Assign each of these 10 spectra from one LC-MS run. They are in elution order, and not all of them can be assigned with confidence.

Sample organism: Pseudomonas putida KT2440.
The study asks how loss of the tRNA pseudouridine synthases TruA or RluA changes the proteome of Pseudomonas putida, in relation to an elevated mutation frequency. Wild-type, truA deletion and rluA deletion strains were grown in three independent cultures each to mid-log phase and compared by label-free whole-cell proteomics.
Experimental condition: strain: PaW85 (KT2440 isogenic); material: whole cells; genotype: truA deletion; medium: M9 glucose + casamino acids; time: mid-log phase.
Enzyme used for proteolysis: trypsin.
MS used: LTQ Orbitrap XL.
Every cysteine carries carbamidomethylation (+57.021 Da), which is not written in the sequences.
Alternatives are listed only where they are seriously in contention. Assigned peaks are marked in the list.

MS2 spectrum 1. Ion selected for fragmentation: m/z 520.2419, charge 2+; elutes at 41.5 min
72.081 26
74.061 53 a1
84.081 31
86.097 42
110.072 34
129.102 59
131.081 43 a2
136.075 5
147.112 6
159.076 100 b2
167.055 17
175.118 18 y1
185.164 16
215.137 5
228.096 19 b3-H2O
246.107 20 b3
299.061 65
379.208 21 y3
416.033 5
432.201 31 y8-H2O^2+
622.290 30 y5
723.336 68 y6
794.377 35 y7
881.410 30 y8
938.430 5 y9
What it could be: {"TGSATNEGFR": "firm"}
Calculated mass: 1038.4730 Da
Mass error: -3.6 ppm
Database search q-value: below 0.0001
Source protein: Outer membrane ferripyoverdine receptor FpvA, TonB-dependent (fpvA, Q88F81)
Precursor neutral mass: 1038.469 Da

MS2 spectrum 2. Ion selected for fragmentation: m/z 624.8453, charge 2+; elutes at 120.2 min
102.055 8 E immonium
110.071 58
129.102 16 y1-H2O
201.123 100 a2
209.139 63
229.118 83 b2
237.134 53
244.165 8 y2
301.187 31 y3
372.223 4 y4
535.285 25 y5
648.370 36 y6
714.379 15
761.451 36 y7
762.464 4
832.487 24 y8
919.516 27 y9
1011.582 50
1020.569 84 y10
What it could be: {"VETSALLYAGPK": "good", "VETSAILYAGPK": "speculative"}
The I/L forms fit the peaks equally well.
Calculated mass: 1247.6762 Da
Mass error: -0.1 ppm
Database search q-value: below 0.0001
Source protein: Membrane protein insertase YidC (yidC, P0A140)
Precursor neutral mass: 1247.676 Da

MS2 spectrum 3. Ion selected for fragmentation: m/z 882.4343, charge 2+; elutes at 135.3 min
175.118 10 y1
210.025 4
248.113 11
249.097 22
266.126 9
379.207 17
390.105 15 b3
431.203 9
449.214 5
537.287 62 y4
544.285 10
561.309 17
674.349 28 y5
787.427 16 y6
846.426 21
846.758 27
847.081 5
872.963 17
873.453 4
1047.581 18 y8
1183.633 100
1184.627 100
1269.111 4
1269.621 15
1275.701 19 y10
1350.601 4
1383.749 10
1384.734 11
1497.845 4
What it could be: {"CDNVDIFILHPHQR": "firm"}
Calculated mass: 1762.8573 Da
Mass error: -1.9 ppm
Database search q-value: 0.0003
Source protein: Threonine synthase (thrC, Q88MU7)
Precursor neutral mass: 1762.854 Da

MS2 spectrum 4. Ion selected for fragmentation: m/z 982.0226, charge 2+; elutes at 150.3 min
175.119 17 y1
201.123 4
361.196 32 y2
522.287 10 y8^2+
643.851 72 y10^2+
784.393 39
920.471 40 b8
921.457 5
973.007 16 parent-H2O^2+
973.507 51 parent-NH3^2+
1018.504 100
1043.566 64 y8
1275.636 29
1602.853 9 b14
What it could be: {"STFLIDKDGVLRQEWR": "good"}
Calculated mass: 1962.0323 Da
Mass error: -0.8 ppm
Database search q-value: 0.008
Source protein: thioredoxin-dependent peroxiredoxin (PP_1235, Q88NH4)
Precursor neutral mass: 1962.031 Da

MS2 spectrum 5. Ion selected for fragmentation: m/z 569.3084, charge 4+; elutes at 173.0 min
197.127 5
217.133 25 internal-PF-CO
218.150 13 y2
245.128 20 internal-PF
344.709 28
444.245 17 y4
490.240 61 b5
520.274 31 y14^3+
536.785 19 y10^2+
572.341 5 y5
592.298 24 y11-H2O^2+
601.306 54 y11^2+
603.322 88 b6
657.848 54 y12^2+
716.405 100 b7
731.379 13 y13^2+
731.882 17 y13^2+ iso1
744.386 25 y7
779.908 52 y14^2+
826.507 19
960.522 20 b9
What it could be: {"(pyro)-QAVAHLIPFIEAEKGDKPEAK": "firm"}
Calculated mass: 2273.2056 Da
Mass error: -0.5 ppm
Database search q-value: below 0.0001
Source protein: Methionine synthase (metH, Q88KB5)
Precursor neutral mass: 2273.204 Da

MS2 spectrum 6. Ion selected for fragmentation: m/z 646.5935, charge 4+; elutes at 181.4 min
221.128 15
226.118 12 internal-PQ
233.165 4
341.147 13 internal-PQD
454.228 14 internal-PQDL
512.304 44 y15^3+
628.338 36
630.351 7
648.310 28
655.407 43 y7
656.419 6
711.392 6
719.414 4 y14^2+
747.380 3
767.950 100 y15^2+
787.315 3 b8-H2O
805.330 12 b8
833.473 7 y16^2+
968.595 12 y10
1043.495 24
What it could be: {"LSMAESEGLMPQDLINAKPVAAAVK": "good"}
Calculated mass: 2582.3448 Da
Mass error: +0.0 ppm
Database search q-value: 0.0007
Source protein: DNA-directed RNA polymerase subunit beta (rpoB, Q88QP2)
Precursor neutral mass: 2582.345 Da

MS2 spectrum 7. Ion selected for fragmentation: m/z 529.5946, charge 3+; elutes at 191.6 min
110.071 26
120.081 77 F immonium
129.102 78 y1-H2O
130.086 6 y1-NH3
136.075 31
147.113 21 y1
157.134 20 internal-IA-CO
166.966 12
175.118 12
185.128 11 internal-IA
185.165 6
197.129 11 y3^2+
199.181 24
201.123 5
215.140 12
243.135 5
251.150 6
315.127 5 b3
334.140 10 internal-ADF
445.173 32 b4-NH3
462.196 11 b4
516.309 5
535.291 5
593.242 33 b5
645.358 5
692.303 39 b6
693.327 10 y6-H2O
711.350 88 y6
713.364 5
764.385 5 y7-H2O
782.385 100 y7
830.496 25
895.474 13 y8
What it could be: {"QADFMVIAGTCFVK": "firm"}
Calculated mass: 1585.7633 Da
Mass error: -0.8 ppm
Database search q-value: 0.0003
Source protein: NADH-quinone oxidoreductase subunit B (nuoB, Q88FH6)
Precursor neutral mass: 1585.762 Da

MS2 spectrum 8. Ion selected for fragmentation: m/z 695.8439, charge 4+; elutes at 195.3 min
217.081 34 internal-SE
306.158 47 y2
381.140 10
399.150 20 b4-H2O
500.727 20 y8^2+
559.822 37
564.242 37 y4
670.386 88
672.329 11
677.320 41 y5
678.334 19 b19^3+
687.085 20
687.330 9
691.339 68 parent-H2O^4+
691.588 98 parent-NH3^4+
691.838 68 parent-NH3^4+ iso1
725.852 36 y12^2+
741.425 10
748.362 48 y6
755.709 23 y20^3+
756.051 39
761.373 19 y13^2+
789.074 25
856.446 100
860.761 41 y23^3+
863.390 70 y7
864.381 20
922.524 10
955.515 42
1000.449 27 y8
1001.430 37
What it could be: {"EASEVTNKEGTLAHTLVHDALEEMR": "good"}
Calculated mass: 2779.3447 Da
Mass error: +0.7 ppm
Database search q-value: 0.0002
Source protein: Biopolymer transport protein ExbB (exbB, Q88C77)
Precursor neutral mass: 2779.346 Da

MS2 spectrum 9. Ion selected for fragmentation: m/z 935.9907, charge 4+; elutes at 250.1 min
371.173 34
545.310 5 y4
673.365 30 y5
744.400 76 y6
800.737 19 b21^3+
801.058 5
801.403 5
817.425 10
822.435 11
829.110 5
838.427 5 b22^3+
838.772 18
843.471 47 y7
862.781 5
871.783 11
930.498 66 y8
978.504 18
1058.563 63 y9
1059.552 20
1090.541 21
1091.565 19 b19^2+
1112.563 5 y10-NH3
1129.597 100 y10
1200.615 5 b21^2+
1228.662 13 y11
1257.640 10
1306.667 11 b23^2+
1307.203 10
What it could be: {"(pyro)-QMGVPVHINIEEIRKPELDAM(ox)LVAQSVAQQLER": "fair", "(pyro)-QM(ox)GVPVHINIEEIRKPELDAMLVAQSVAQQLER": "speculative"}
Too few site-determining ions to place the modification firmly.
Source protein: Small ribosomal subunit protein uS3 (rpsC, Q88QM9)
Precursor neutral mass: 3739.934 Da

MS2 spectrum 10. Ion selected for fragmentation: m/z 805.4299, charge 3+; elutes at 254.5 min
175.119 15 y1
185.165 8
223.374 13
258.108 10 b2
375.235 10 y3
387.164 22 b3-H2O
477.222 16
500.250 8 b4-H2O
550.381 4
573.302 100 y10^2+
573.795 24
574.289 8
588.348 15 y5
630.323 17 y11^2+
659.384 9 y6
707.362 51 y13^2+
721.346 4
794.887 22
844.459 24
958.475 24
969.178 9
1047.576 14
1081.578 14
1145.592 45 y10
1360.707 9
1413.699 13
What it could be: {"EQFLVISALGPNPM(ox)ELANVLSR": "good"}
Calculated mass: 2413.2675 Da
Mass error: +0.1 ppm
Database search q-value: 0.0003
Source protein: Glycine cleavage system transcriptional repressor (PP_1236, Q88NH3)
Precursor neutral mass: 2413.268 Da